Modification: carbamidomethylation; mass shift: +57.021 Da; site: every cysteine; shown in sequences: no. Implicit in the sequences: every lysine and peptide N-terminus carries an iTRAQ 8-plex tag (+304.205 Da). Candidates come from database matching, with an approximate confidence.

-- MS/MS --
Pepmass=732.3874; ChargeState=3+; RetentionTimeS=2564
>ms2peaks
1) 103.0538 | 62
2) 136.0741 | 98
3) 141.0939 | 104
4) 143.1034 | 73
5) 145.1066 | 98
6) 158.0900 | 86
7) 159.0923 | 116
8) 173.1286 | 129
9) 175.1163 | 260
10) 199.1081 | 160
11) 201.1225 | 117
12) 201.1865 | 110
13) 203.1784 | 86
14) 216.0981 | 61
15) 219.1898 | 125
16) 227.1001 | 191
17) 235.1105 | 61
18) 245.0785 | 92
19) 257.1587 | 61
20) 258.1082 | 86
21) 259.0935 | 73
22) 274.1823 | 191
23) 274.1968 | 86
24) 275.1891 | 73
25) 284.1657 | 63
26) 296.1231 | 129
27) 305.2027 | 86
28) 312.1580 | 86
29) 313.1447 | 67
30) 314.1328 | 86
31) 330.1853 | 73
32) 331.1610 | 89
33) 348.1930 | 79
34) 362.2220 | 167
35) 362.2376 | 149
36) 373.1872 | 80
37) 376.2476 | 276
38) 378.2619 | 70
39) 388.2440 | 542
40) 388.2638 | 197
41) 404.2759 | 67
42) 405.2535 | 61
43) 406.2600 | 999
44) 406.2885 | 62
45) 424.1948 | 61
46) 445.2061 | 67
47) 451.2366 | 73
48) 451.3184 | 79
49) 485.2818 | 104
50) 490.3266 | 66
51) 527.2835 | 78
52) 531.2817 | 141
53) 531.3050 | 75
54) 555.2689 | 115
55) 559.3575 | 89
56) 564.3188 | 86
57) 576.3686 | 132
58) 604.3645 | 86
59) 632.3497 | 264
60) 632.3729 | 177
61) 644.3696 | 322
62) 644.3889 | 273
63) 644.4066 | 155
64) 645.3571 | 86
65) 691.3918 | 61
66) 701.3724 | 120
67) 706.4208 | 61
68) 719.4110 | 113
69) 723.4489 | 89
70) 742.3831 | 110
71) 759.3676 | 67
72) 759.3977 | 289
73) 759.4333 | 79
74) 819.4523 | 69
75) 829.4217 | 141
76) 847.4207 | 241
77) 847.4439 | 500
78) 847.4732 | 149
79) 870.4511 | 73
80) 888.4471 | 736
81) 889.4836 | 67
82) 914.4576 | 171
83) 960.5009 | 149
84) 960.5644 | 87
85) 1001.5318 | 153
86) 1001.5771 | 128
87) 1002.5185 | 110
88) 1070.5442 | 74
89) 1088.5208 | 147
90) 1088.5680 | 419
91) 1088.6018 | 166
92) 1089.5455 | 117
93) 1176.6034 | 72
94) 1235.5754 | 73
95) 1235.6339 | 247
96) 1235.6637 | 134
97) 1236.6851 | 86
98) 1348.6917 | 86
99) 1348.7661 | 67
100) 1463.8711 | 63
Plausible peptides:
1) TPESQLFSIEDIQEVR | confident
Formula: C89[13C]7H155N24[15N]O33
Calculated mass: 2194.1424 Da
Matched intensity: 41%
Taxon: Felis catus
Neutral mass: 2194.140 Da
Stretches of unproven order: P2-E3, S4-Q5, Q13-E14
Peak identities: 406.2600 [b1], 888.4471 [y7], 847.4439 [b5], 1088.5680 [y9], 644.3696 [y5], 759.3977 [y6], 632.3497 [b3], 175.1163 [y1], 1235.6339 [y10], 274.1823 [y2], 1001.5318 [y8], 531.2817 [y4], 829.4217 [b5-H2O], 296.1231 [internal-PES-H2O], 701.3724 [b4-H2O], 742.3831 [y6-NH3], 158.0900 [y1-NH3], 314.1328 [internal-PES], 604.3645 [a3], 1348.6917 [y11], 348.1930 [internal-LFS], 1070.5442 [y9-H2O], 1176.6034 [b8-H2O], 378.2619 [a1], 819.4523 [a5], 257.1587 [y2-NH3]

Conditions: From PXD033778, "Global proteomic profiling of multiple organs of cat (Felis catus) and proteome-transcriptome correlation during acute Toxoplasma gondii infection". Material from Felis catus was analysed. Cleaved with trypsin. For these measurements the instrument was TripleTOF 5600.